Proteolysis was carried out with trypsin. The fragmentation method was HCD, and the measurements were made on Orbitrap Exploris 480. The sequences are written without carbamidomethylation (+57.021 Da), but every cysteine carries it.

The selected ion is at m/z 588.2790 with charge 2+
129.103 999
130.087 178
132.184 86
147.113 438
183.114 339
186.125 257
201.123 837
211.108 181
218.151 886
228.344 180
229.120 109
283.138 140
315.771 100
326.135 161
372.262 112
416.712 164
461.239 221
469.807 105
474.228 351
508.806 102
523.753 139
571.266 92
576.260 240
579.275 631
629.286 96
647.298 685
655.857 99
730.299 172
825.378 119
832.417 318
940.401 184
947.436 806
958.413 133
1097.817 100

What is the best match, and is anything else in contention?
EVDGKADGADAK [confident, 99%]

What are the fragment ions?
129.103: y1-H2O, 130.087: y1-NH3, 147.113: y1, 186.125: int(GK), 201.123: a2, 211.108: b2-H2O, 218.151: y2, 229.120: b2, 326.135: b3-H2O, 416.712: y9++, 461.239: y5, 474.228: y10++, 523.753: y11++, 576.260: y6, 579.275: parent-H2O++, 629.286: y7-H2O, 647.298: y7, 825.378: b9-H2O, 832.417: y9, 940.401: b10-H2O, 947.436: y10, 958.413: b10

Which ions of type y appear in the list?
y1, y2, y5, y6, y7, y9, y10 and y11.

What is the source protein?
Myosin-9 (Myh9, Q8VDD5), residues 1946 to 1957.

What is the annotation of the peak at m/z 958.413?
For m/z 958.413, the assignment is b10: the first 10 residues (EVDGKADGAD), charge 1+.

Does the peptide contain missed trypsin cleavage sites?
1 missed, following K5.